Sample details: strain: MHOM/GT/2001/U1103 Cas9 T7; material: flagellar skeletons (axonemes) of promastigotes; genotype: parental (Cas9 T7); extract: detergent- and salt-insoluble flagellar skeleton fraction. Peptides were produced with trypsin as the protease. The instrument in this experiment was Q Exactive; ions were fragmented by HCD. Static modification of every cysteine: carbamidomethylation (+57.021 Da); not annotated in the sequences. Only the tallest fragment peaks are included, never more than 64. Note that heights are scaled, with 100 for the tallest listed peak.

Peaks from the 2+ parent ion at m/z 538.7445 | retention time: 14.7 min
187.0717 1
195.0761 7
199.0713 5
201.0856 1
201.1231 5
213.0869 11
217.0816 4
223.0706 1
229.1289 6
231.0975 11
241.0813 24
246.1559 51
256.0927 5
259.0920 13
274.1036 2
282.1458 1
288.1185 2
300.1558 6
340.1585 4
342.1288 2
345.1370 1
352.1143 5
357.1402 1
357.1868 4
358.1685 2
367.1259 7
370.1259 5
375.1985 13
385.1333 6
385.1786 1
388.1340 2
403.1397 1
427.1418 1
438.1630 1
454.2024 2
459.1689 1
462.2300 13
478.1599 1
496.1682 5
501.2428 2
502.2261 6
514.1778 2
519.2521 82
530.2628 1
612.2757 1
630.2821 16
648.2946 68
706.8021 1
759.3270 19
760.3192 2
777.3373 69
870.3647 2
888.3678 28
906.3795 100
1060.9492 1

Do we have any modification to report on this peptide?
No, none to report.

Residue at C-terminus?
It is arginine (R).

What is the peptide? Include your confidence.
1) AVEEEGSEAR (very high, 99%)

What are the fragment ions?
internal EG (187.0717) | internal SE-H2O (199.0713) | internal EA (201.0856) | internal SE (217.0816) | y2-NH3 (229.1289) | internal EE-CO (231.0975) | internal EE-H2O (241.0813) | y2 (246.1559) | internal EGS-H2O (256.0927) | internal EE (259.0920) | internal EGS (274.1036) | b3-H2O (282.1458) | internal SEA (288.1185) | b3 (300.1558) | y3-H2O (357.1868) | y3-NH3 (358.1685) | internal EEE-H2O (370.1259) | y3 (375.1985) | internal EEE (388.1340) | y4 (462.2300) | y5-H2O (501.2428) | y5-NH3 (502.2261) | y5 (519.2521) | y6-H2O (630.2821) | y6 (648.2946) | y7-H2O (759.3270) | y7 (777.3373) | y8-H2O (888.3678) | y8 (906.3795)